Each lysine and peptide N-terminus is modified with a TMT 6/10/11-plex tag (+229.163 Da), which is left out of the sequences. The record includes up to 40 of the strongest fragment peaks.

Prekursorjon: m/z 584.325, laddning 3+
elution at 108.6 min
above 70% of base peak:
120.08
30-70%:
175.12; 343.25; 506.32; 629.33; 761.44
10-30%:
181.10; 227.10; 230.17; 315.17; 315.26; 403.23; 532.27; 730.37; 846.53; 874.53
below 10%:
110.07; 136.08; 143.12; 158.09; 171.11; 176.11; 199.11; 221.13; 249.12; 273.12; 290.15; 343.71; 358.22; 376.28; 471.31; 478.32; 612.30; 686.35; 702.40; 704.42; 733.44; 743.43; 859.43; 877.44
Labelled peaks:
175.12: y1 +R
290.15: y2 +D
403.23: y3 +L
532.27: y4 +E
629.33: y5 +P
315.17: y5++
730.37: y6 +T
877.44: y7 +F
343.25: b1 +I
506.32: b2 +Y
704.42: b4 +PT
761.44: b5 +G
874.53: b6 +L
158.09: y1-NH3
273.12: y2-NH3
612.30: y5-NH3
859.43: y7-H2O
743.43: b5-H2O
315.26: a1
478.32: a2
733.44: a5
846.53: a6
143.12: GL-CO internal
171.11: GL internal
181.10: PT-H2O internal
199.11: PT internal
221.13: FT-CO internal
227.10: PE internal
249.12: FT internal
120.08: imm(F)
136.08: imm(Y)
230.17: tag ion
Proposed peptide: IYPTGLFTPELDR (prob. 0.99)
Monoisotopic mass: 1749.9504 Da | Share of listed intensity explained: 93% | Bond coverage: 11 of 12 | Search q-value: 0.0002 | Organism: Homo sapiens | Neutral mass: 1749.953 Da

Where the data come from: The sample was sourced from Homo sapiens. Sample details: strain: HUDEP2; material: cells; mixed conditions: wild type and HBB knockout. The protease used was trypsin. Note that the data were acquired on LTQ Orbitrap with HCD fragmentation.